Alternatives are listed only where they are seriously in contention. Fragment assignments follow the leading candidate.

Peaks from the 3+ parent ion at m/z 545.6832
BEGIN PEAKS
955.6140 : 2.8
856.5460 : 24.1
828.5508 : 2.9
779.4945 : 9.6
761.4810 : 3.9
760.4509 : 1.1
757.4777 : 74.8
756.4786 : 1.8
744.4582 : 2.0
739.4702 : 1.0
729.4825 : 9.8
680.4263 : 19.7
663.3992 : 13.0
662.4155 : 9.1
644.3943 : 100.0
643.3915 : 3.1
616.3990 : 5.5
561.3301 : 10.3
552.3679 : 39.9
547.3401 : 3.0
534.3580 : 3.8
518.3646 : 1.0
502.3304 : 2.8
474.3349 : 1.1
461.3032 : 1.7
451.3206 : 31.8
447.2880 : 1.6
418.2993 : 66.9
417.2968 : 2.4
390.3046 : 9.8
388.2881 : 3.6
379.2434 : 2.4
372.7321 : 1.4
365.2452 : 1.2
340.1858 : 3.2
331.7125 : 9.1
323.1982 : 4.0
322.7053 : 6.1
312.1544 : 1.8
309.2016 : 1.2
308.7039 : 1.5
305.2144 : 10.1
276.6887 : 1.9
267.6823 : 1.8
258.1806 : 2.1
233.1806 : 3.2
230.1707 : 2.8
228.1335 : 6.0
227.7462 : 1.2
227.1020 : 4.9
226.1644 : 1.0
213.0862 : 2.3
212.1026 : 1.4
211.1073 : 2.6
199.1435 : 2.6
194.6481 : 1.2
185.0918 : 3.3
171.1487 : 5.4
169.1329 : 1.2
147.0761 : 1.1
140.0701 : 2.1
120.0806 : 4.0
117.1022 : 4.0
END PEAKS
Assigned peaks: 451.3206 y1 +K[TMTpro], 226.1644 y1 2+, 552.3679 y2 +T, 276.6887 y2 2+, 680.4263 y3 +Q, 779.4945 y4 +V, 418.2993 b1 +[TMTpro]-L, 644.3943 b3 +PE, 757.4777 b4 +I, 856.5460 b5 +V, 955.6140 b6 +V, 534.3580 y2-H2O, 267.6823 y2-H2O 2+, 662.4155 y3-H2O, 663.3992 y3-NH3, 331.7125 y3-H2O 2+, 761.4810 y4-H2O, 739.4702 b4-H2O, 390.3046 a1, 616.3990 a3, 729.4825 a4, 828.5508 a5, 171.1487 VV-CO internal, 199.1435 VV internal, 227.1020 PE internal, 228.1335 VQ internal, 340.1858 PEI internal, 305.2144 whole tag
ID: [TMTpro]-LPEIVVQTK[TMTpro]
Match confidence: 99%
Other contenders: none found
Mods: a TMTpro tag on the N-terminus and a TMTpro tag on K9
Molecular formula: C63[13C]14H133N13[15N]4O20
Calculated mass: 1634.0264 Da
Error: +0.8 ppm
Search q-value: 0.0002
Taxon: Homo sapiens
Precursor neutral mass: 1634.028 Da

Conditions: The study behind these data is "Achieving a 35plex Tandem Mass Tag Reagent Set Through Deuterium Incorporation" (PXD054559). In terms of species, the sample is from Homo sapiens. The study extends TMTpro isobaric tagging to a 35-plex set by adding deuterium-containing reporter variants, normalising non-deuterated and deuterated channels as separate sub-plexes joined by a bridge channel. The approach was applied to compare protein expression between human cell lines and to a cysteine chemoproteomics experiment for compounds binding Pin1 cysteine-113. Sample conditions: material: cells. Proteins were cut into peptides with trypsin. Precursor fragmentation: HCD.